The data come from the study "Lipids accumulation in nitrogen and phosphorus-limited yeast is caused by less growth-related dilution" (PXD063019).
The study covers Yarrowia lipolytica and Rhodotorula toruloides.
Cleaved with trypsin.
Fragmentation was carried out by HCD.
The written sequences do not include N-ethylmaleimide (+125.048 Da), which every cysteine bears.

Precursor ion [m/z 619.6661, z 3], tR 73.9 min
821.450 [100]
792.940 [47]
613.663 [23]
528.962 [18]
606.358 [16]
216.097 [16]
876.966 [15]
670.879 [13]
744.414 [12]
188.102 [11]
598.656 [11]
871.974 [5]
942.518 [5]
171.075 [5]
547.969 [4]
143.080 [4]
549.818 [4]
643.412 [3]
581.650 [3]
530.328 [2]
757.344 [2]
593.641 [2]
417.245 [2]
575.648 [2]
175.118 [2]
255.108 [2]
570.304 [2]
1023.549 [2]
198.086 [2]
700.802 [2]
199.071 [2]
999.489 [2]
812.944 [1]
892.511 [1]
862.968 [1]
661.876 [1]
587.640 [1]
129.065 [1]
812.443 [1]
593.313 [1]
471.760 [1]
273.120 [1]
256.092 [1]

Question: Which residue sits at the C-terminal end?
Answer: R (arginine).

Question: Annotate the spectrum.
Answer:
- 175.118: y1
- 188.102: a2
- 198.086: b2-H2O
- 199.071: b2-NH3
- 216.097: b2
- 255.108: b3-H2O
- 256.092: b3-NH3
- 273.120: b3
- 417.245: y3
- 528.962: y13^3
- 530.328: y4
- 547.969: y14^3
- 549.818: y9^2
- 581.650: y15^3
- 606.358: y10^2
- 613.663: p-H2O^3
- 643.412: y5
- 661.876: y11-H2O^2
- 670.879: y11^2
- 744.414: y12^2
- 792.940: y13^2
- 812.443: y14-H2O^2
- 812.944: y14-NH3^2
- 821.450: y14^2
- 862.968: y15-H2O^2
- 871.974: y15^2
- 942.518: y8

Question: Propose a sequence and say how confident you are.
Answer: {"NTGPFELRPSDILIER": "confident, 99%"}